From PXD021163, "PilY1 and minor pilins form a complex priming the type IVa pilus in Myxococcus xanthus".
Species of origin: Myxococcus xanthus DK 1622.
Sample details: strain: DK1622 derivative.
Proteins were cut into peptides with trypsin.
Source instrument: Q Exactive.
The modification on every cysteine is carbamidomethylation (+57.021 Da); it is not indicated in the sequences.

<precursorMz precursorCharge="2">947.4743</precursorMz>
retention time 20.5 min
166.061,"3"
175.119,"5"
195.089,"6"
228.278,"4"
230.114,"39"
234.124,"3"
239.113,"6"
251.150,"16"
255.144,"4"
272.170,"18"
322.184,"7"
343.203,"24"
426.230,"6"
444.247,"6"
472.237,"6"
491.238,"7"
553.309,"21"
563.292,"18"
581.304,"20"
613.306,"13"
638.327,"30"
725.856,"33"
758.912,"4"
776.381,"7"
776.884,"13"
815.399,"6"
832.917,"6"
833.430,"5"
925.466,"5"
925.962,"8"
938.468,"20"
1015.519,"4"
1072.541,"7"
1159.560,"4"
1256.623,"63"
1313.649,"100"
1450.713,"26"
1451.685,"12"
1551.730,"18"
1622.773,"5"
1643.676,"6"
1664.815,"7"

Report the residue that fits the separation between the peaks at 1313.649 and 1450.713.
The distance between the peaks is 137.064, which fits the residue mass of histidine (H), 137.059.

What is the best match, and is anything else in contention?
1. TQLTHGPSGTVNQTEAPR, probability 99%

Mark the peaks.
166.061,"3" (n/a)
175.119,"5" (y(1))
195.089,"6" (HG internal)
228.278,"4" (n/a)
230.114,"39" (b(2))
234.124,"3" (n/a)
239.113,"6" (TH internal)
251.150,"16" (n/a)
255.144,"4" (y(2)-NH3)
272.170,"18" (y(2))
322.184,"7" (n/a)
343.203,"24" (b(3))
426.230,"6" (b(4)-H2O)
444.247,"6" (b(4))
472.237,"6" (n/a)
491.238,"7" (n/a)
553.309,"21" (a(5))
563.292,"18" (b(5)-H2O)
581.304,"20" (b(5))
613.306,"13" (n/a)
638.327,"30" (b(6))
725.856,"33" (y(14) 2+)
758.912,"4" (n/a)
776.381,"7" (b(15) 2+)
776.884,"13" (b(15) 2+ 13C)
815.399,"6" (y(7))
832.917,"6" (y(16) 2+)
833.430,"5" (n/a)
925.466,"5" (n/a)
925.962,"8" (n/a)
938.468,"20" (p-H2O 2+)
1015.519,"4" (y(9))
1072.541,"7" (y(10))
1159.560,"4" (y(11))
1256.623,"63" (y(12))
1313.649,"100" (y(13))
1450.713,"26" (y(14))
1451.685,"12" (n/a)
1551.730,"18" (b(15))
1622.773,"5" (b(16))
1643.676,"6" (n/a)
1664.815,"7" (y(16))

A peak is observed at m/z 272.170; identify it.
Identity of m/z 272.170: y(2) - the last 2 residues (PR), charge 1+.